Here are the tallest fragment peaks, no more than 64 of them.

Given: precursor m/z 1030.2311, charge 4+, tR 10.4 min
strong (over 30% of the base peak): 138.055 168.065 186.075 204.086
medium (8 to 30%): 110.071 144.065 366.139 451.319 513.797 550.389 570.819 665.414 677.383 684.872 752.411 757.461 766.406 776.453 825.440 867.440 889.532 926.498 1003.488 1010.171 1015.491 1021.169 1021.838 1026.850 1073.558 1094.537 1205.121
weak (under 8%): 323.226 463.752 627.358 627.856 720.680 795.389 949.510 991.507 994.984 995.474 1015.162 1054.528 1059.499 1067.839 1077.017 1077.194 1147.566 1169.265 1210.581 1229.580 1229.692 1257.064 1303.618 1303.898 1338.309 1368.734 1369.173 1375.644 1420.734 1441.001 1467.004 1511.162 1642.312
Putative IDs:
* [+304.2071]-DGSIVIHNLDYSDNGTFTC[+57.0215]DVK[+304.2071] with an N-glycan of about 1038 Da, composition not settled, taking the precursor as the M+1 isotope peak 90%
Peak annotations:
- 451.319: y1
- 550.389: y2
- 665.414: y3
- 825.440: y4
- 926.498: y5
- 463.752: y5^2+
- 1073.558: y6
- 677.383: b4
- 776.453: b5
- 889.532: b6
- 513.797: b7^2+
- 570.819: b8^2+
- 627.358: b9^2+
- 1368.734: b10
- 684.872: b10^2+
- 766.406: b11^2+
- 867.440: b13^2+
- 1003.488: b16^2+
- 1077.017: b17^2+
- 994.984: b16-17^2+
- 138.055: HexNAc fragment
- 144.065: HexNAc fragment
- 168.065: HexNAc-2H2O
- 186.075: HexNAc-H2O
- 204.086: HexNAc
- 366.139: HexHexNAc
- 1026.850: Y0^3+
- 1094.537: Y1^3+
- 110.071: H immonium
- 627.856: b9^2+ isotope

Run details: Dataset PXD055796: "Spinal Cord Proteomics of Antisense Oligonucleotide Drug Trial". Organism(s): Homo sapiens. Recorded for this sample: run type: fraction series; material: spinal cord tissue; extract: high-pH reversed-phase peptide fraction; fraction: 57. Digestion of the proteins employed trypsin. The instrument in this experiment was Orbitrap Astral; ions were fragmented by HCD.